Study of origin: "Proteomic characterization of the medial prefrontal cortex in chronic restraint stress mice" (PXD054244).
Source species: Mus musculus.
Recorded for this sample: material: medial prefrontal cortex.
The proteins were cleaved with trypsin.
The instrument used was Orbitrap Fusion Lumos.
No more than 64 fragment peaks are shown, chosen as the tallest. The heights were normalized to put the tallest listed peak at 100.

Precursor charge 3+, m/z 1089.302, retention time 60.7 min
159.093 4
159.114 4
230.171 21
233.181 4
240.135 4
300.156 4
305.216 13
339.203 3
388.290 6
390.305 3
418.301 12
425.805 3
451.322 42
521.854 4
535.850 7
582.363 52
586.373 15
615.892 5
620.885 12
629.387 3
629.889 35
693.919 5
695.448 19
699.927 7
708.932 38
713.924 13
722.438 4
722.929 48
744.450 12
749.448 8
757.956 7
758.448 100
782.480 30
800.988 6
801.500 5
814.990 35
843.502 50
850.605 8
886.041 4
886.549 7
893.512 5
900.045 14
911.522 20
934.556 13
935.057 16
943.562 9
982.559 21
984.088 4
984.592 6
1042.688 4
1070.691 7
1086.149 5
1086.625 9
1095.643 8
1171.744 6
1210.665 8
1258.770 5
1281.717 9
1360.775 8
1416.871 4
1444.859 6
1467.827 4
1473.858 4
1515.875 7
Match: (tmtpro)-LK(tmtpro)GYTSWAIGLSVADLAESIMK(tmtpro)
How sure: confident
Modified residues: a TMTpro tag on the N-terminus, a TMTpro tag on K2 and a TMTpro tag on K22; Theoretical neutral mass: 3264.8614 Da; Explained intensity: 78%; Protein match: L-lactate dehydrogenase A chain (Ldha, P06151); Protein positions: 244-265; Organism: Mus musculus; Observed mass: 3264.884 Da
What each peak is:
159.093 4 immonium W
159.114 4 ?
230.171 21 ?
233.181 4 ?
240.135 4 ?
300.156 4 ADL internal
305.216 13 whole tag
339.203 3 ?
388.290 6 ?
390.305 3 a1
418.301 12 b1
425.805 3 b2^2+
451.322 42 y1
521.854 4 ?
535.850 7 b4^2+
582.363 52 y2
586.373 15 b5^2+
615.892 5 ?
620.885 12 b6-H2O^2+
629.387 3 ?
629.889 35 b6^2+
693.919 5 ?
695.448 19 y3
699.927 7 ?
708.932 38 ?
713.924 13 b7-H2O^2+
722.438 4 ?
722.929 48 b7^2+
744.450 12 ?
749.448 8 b8-H2O^2+
757.956 7 ?
758.448 100 b8^2+
782.480 30 y4
800.988 6 ?
801.500 5 ?
814.990 35 b9^2+
843.502 50 b10^2+
850.605 8 b2
886.041 4 ?
886.549 7 ?
893.512 5 y5-H2O
900.045 14 b11^2+
911.522 20 y5
934.556 13 b12-H2O^2+
935.057 16 b12-H2O^2+ 13C
943.562 9 b12^2+
982.559 21 y6
984.088 4 b13-H2O^2+
984.592 6 b13-H2O^2+ 13C
1042.688 4 ?
1070.691 7 b4
1086.149 5 ?
1086.625 9 ?
1095.643 8 y7
1171.744 6 b5
1210.665 8 y8
1258.770 5 b6
1281.717 9 y9
1360.775 8 ?
1416.871 4 ?
1444.859 6 b7
1467.827 4 ?
1473.858 4 ?
1515.875 7 ?